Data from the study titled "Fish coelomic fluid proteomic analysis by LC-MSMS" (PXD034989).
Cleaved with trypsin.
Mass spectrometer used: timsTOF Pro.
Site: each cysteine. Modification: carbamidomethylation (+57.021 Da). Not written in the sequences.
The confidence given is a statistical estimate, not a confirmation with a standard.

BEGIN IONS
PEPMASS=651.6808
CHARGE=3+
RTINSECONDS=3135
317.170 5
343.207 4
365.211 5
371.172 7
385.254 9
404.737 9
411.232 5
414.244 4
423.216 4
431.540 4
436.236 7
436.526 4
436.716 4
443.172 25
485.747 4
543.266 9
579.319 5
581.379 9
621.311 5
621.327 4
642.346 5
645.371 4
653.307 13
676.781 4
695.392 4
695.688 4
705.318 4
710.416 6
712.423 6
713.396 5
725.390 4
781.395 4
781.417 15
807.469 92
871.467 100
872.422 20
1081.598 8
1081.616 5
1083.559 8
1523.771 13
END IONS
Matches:
- TTVKPGQCPLPEM(+15.99)IPLR - 0.90
PTMs: oxidation on M13; Precursor mass error: -0.9 ppm; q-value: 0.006; Order not shown by the fragments: T1-K4, P5-Q7, P9-L10, P11-E12, M13-I14, P15-R17
Peak annotations: y(7) = 871.467; y(7)-CH4SO = 807.469; int. PGQC = 443.172; b(8) = 872.422; int. PGQCPL = 653.307; y(13) = 1523.771; y(3) = 385.254; int. CPL = 371.172; y(7)^2 = 436.236; y(6)-CH4SO = 710.416; int. KPGQ = 411.232; y(9) = 1081.616; y(10)^2 = 621.327; b(8)^2 = 436.716; y(5) = 645.371